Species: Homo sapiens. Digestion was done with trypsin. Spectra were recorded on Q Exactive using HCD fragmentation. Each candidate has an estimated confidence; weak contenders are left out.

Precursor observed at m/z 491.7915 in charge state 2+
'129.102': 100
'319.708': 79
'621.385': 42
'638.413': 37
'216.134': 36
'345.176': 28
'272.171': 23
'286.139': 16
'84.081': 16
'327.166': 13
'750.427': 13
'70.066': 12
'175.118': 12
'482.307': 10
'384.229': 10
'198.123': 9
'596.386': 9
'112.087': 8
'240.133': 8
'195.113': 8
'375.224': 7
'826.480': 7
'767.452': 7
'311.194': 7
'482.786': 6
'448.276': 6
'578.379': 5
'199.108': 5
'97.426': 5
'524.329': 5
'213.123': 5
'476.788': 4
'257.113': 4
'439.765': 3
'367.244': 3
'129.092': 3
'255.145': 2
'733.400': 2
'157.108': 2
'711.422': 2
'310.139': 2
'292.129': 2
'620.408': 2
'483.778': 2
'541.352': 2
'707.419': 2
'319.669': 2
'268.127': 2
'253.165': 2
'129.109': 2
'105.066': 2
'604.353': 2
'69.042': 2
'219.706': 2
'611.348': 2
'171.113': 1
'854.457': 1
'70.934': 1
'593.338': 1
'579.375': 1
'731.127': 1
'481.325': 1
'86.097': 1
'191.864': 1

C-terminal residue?
Arginine (R).

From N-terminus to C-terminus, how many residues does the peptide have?
The peptide is 8 residues long.

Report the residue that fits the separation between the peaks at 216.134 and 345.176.
The gap is 129.042, which matches glutamate (E), residue mass 129.043.

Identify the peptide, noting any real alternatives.
SKEPLRPR
Certainty: 99%

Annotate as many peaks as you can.
70.066 = imm P | 84.081 = imm K-NH3 | 86.097 = imm L/I | 112.087 = imm R-NH3 | 157.108 = y(1)-H2O | 175.118 = y(1) | 198.123 = b(2)-H2O | 199.108 = b(2)-NH3 | 216.134 = b(2) | 255.145 = y(2)-NH3 | 272.171 = y(2) | 311.194 = y(5)-NH3++ | 319.708 = y(5)++ | 327.166 = b(3)-H2O | 345.176 = b(3) | 367.244 = int PLR | 375.224 = y(6)-H2O++ | 384.229 = y(6)++ | 439.765 = y(7)-NH3++ | 448.276 = y(7)++ | 482.786 = precursor-H2O++ | 524.329 = y(4)-NH3 | 541.352 = y(4) | 621.385 = y(5)-NH3 | 638.413 = y(5) | 750.427 = y(6)-NH3 | 767.452 = y(6)

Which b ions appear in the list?
b2 and b3.

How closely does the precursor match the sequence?
Error -3.6 ppm vs. calculated m/z 491.7933.